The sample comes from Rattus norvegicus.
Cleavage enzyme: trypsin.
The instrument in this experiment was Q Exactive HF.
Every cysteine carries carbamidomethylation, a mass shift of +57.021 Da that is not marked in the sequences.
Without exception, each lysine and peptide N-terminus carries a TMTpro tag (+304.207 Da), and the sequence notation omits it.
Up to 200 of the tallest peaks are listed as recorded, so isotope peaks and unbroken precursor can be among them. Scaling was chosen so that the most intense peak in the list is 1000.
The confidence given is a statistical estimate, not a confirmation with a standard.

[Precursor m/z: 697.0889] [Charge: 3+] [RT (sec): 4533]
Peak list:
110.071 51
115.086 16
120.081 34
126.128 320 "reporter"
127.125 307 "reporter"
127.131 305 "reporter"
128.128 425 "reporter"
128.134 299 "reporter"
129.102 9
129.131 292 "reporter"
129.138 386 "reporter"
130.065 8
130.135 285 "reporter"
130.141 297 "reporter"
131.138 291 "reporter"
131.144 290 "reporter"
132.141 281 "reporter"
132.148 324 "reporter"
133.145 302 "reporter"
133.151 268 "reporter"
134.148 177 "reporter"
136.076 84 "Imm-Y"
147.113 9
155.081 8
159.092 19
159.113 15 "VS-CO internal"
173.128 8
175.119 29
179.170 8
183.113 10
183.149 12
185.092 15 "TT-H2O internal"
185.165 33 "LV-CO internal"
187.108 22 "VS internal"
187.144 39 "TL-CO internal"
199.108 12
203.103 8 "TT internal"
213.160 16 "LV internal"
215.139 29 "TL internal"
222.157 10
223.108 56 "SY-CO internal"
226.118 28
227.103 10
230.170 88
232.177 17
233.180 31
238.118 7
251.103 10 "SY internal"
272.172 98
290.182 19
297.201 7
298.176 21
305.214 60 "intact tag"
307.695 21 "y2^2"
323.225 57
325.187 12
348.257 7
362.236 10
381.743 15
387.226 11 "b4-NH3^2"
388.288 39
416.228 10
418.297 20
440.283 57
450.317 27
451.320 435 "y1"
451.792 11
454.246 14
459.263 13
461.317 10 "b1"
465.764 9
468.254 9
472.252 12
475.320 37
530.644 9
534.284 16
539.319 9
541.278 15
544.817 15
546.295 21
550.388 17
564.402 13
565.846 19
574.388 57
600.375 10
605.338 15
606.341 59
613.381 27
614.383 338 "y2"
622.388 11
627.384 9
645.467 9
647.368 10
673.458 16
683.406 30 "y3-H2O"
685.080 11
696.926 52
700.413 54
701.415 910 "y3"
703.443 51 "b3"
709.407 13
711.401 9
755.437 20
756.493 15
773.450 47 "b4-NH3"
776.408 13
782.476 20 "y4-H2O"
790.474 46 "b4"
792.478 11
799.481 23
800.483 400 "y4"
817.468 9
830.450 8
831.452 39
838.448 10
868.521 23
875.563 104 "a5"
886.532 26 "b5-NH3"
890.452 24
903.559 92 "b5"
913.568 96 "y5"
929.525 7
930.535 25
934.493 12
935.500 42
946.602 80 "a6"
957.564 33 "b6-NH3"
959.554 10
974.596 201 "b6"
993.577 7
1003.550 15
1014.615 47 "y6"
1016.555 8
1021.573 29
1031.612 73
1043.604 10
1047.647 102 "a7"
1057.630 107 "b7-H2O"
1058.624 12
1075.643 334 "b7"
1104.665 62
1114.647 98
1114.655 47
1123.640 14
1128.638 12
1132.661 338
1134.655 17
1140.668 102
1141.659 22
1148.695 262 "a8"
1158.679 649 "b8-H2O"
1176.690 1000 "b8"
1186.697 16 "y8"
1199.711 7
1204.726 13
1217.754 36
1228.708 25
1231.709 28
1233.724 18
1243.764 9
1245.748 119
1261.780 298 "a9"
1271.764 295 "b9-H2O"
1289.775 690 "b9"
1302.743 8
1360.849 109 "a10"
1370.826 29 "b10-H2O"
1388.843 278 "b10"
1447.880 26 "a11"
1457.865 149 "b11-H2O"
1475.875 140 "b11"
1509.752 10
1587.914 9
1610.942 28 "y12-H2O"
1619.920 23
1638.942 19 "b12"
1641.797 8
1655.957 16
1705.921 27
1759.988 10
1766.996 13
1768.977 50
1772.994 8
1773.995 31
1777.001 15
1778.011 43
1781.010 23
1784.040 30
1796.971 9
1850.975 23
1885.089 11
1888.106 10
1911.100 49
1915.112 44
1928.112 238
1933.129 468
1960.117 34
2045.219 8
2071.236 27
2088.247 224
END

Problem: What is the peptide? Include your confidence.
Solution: {"RLESIATTLVSYK": "99%"}

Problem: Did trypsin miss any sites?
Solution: 1 missed, following R1.

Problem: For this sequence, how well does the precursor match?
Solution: The calculated value is m/z 697.0886, and the resulting error is +0.4 ppm.

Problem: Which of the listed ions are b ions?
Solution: b1, b3, b4, b5, b6, b7, b8, b9, b10, b11 and b12.

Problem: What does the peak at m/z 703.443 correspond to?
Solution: Assignment for m/z 703.443: b3, i.e. the first 3 residues (RLE), charge 1+.